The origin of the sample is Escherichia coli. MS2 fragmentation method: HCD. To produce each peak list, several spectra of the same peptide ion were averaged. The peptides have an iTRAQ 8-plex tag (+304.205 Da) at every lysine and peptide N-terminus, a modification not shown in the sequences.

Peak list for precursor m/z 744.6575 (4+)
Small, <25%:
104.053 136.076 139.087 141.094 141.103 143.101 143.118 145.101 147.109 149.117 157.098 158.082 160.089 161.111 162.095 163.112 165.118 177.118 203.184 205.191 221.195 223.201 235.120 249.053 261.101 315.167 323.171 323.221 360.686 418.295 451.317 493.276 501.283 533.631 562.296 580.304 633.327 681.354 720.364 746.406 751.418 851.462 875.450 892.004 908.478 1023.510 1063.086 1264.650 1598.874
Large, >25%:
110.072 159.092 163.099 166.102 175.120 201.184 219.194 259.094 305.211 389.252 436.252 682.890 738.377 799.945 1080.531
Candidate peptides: {"MGSTGIGN[Deamidated]GIAIPHGKLEEDTLR": "99%"}
Modifications: deamidation on N8; Formula: C114[13C]14H215N35[15N]2O41S; Intensity explained: 50%; Protein match: Nitrogen regulatory protein (ptsN, P69829); Residues: 60-82; Organism: Escherichia coli; Order taken from the database: G15-K16, L17-E18, E19-D20, T21-L22
Assigned peaks:
M immonium: 104.053
H immonium: 110.072
y1: 175.120
PH internal: 235.120
EE internal: 259.094
whole tag: 305.211
y3: 389.252
b1: 436.252
b2: 493.276
y10^3+: 501.283
y11^3+: 533.631
b3-18: 562.296
b3: 580.304
y5: 633.327
b4: 681.354
y9^2+: 682.890
b5-18: 720.364
b5: 738.377
y10^2+: 751.418
y11^2+: 799.945
b6: 851.462
y7: 875.450
y13^2+: 892.004
b7: 908.478
b8: 1023.510
y17^2+: 1063.086
b9: 1080.531
b11: 1264.650
y11: 1598.874